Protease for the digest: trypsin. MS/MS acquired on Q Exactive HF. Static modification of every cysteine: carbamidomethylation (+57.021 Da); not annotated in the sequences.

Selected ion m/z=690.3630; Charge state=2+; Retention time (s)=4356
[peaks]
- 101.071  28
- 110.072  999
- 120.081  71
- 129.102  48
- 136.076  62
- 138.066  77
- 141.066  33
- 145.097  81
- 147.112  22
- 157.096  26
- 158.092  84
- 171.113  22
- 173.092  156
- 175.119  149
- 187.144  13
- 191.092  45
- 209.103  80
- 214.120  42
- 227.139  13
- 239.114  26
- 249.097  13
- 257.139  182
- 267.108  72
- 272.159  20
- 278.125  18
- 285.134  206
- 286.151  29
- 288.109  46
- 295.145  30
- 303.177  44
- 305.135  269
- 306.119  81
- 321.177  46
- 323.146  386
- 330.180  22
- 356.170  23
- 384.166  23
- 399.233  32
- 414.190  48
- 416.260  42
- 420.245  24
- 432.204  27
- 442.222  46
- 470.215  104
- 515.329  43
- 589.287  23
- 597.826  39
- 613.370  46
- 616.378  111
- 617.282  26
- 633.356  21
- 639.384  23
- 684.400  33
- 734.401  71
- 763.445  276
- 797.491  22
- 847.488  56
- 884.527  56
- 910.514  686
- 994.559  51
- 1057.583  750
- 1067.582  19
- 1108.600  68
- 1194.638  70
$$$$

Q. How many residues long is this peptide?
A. Its length is 12 residues.

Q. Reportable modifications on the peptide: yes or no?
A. No reportable modification.

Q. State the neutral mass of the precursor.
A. (m/z − 1.00728) × 2 = 1378.711 Da.

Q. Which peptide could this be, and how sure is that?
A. NAHFFFTVLGAR
Confidence: 0.99

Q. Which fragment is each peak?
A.
110.072 immonium H
120.081 immonium F
158.092 a2
171.113 int LG
175.119 y1
209.103 int AH
257.139 int HF-CO
285.134 int HF
286.151 y3-NH3
295.145 int FF
303.177 y3
305.135 b3-H2O
306.119 b3-NH3
323.146 b3
356.170 int AHF
399.233 y4-NH3
416.260 y4
432.204 int HFF
442.222 a4
470.215 b4
515.329 y5
589.287 a5
597.826 y10²⁺
616.378 y6
617.282 b5
763.445 y7
910.514 y8
1057.583 y9
1194.638 y10
Another precursor seems to contribute: TAVNFLTNVVSSK/2 at m/z 690.38, with y1 147.112, b2 173.092, b3 272.159, y3 321.177, y4 420.245, y6 633.356, y7 734.401, y8 847.488, y9 994.559, y10 1108.600